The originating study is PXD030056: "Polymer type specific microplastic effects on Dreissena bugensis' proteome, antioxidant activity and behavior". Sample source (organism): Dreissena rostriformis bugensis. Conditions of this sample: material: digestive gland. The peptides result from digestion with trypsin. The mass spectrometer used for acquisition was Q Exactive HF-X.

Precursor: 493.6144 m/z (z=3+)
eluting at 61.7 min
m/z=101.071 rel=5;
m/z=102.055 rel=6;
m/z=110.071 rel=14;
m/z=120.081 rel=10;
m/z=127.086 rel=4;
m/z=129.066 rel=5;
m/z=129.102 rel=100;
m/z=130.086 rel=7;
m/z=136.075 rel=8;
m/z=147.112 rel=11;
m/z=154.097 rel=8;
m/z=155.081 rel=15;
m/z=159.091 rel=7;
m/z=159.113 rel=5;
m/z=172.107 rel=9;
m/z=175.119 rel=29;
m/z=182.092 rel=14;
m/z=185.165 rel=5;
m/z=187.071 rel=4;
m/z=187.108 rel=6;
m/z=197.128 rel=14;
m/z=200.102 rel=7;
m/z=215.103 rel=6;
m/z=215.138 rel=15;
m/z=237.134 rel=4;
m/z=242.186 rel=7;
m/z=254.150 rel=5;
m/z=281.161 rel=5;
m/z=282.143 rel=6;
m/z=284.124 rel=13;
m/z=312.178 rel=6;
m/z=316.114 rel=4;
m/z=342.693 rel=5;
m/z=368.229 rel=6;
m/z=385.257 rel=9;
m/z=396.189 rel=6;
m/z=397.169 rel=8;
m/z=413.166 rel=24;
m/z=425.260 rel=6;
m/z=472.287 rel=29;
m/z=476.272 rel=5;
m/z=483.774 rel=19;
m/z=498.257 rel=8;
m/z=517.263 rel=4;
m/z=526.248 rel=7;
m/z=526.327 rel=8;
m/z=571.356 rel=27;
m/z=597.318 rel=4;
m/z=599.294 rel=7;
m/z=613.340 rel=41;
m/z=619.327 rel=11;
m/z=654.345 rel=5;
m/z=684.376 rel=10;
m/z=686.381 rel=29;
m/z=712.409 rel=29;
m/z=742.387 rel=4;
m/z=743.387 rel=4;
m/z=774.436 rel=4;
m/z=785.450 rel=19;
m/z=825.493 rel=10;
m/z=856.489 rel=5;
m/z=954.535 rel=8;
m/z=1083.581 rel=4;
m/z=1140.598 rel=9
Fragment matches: y1 = 175.119, y2 = 312.178, y3 = 425.260, y5 = 613.340, y6 = 712.409, y7 = 825.493, y8 = 954.535, y9 = 1083.581, y10 = 1140.598, y11++ = 619.327, b2 = 242.186, b6 = 654.345, b5-H2O++ = 254.150, PGE internal = 284.124, GEE internal = 316.114, PGEE internal = 413.166, PGEEI internal = 526.248, imm E = 102.055, imm H = 110.071
Proposed peptides:
1. LKPGEEIVSTLHR - secure, 99%
Modifications: none
Molecular formula: C65H111N19O20
Share of listed intensity explained: 32%
Protein match: PPC domain-containing protein (DPMN_087477, A0A9D4KTZ9)
Residues: 23-35
Measured neutral mass: 1477.821 Da